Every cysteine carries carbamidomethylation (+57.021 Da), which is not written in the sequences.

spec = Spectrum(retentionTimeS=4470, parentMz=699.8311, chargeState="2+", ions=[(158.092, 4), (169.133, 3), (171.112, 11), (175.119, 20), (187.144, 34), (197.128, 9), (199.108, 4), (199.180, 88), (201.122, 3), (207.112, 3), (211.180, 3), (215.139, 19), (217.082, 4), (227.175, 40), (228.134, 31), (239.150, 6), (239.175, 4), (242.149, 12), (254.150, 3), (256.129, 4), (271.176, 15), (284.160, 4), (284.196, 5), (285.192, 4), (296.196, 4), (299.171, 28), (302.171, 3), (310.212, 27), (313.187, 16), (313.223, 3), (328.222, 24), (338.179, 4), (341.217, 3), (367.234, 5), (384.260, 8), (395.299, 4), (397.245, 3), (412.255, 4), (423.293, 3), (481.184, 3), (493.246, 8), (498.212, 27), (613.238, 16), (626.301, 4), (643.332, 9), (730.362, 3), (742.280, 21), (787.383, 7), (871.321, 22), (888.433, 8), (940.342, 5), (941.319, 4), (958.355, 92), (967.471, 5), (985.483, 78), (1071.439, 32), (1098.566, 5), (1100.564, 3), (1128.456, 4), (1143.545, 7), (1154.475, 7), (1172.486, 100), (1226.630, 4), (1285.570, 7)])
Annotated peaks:
y1 +R	175.119
y2 +Y	338.179
y3 +C	498.212
y4 +D	613.238
y5 +E	742.280
y6 +E	871.321
y7 +S	958.355
y8 +L	1071.439
y9 +T	1172.486
y10 +I	1285.570
b2 +II	227.175
b3 +T	328.222
y1-NH3	158.092
y3-NH3	481.184
y7-H2O	940.342
y9-H2O	1154.475
b3-H2O	310.212
b4-H2O	423.293
a2	199.180
internal IT-CO	187.144
internal IT-H2O	197.128
internal LS	201.122
internal IT	215.139
internal SE	217.082
internal TLS-H2O	284.160
internal TLS	302.171
Peptide candidates:
1) IITLSEEDCYR, probability 99%
Formula: C59H95N15O22S
Intensity explained: 65%
Backbone bonds with an ion: 10 of 10
Protein: GTP pyrophosphokinase rsh (SPO3203, Q5LNK1)
Apparently also in the isolation window: AVGALPTGSPGWQR, charge 2, m/z 698.87; its peaks: b2 171.112, b3 228.134, b4 299.171, b5 412.255, y5 643.332, y6 730.362, y7 787.383, y8 888.433, y9 985.483, y10 1098.566, y12 1226.630

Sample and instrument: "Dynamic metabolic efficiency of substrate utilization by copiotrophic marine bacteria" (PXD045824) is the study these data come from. The study covers Alteromonas macleodii and Ruegeria pomeroyi DSS-3. Recorded for this sample: strain: DSS-3; material: cells; medium: acetate. The digestion used trypsin. Instrument | Orbitrap Fusion.